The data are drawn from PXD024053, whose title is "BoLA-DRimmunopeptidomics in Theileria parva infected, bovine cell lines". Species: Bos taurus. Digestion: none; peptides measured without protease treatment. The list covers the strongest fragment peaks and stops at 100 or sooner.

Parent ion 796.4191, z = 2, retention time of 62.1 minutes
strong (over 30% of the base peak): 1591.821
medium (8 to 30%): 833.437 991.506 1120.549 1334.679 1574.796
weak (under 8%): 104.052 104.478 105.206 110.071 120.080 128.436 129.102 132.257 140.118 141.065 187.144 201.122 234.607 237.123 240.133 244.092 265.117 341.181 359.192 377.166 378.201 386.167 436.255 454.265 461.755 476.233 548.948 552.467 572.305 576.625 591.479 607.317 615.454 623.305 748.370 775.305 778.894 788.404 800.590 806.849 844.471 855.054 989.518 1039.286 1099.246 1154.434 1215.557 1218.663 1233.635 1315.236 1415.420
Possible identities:
* GTVTIEGTPLFVDKD (0.99)
Modifications: none | Error: +6.0 ppm | Bonds covered: 8 of 14 | Source protein: Plexin-A1 (PLXNA1, E1BFR4) | Protein positions: 450-464 | Taxon: Bos taurus
Peaks accounted for: 120.080 is imm F | 141.065 is b2-H2O | 240.133 is b3-H2O | 341.181 is b4-H2O | 359.192 is b4 | 377.166 is y3 | 454.265 is b5-H2O | 476.233 is y4 | 572.305 is PLFVD internal | 623.305 is y5 | 833.437 is y7 | 991.506 is y9 | 1120.549 is y10 | 1233.635 is y11 | 1334.679 is y12 | 1591.821 is parent